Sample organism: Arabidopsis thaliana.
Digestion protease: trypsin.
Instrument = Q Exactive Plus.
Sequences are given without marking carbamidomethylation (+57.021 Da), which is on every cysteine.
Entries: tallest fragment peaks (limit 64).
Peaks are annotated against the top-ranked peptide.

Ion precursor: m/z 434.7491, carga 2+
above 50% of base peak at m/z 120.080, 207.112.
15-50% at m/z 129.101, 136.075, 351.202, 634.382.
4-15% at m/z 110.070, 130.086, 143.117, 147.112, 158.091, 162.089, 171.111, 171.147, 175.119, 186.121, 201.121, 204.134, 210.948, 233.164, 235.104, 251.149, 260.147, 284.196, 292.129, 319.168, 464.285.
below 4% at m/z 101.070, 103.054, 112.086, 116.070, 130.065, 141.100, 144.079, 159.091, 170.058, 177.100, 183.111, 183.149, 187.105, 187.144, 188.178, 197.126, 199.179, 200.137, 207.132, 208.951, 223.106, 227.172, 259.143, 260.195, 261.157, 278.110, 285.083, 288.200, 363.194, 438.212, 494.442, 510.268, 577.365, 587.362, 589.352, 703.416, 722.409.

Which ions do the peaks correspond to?
120.080  F immonium
129.101  y_1-H2O
130.086  y_1-NH3
143.117  int GL-CO
147.112  y_1
171.111  int GL
186.121  y_2-H2O
187.105  y_2-NH3
199.179  int LI-CO
204.134  y_2
207.112  a_2
227.172  int LI
233.164  int IF-CO
235.104  b_2
261.157  int IF
284.196  int GLI
292.129  b_3
351.202  y_3
464.285  y_4
577.365  y_5
634.382  y_6

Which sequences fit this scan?
SFGLIFGK
ID confidence: 99%

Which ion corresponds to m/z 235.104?
The ion observed at m/z 235.104 is b_2. It represents the first 2 residues (SF), charge 1+.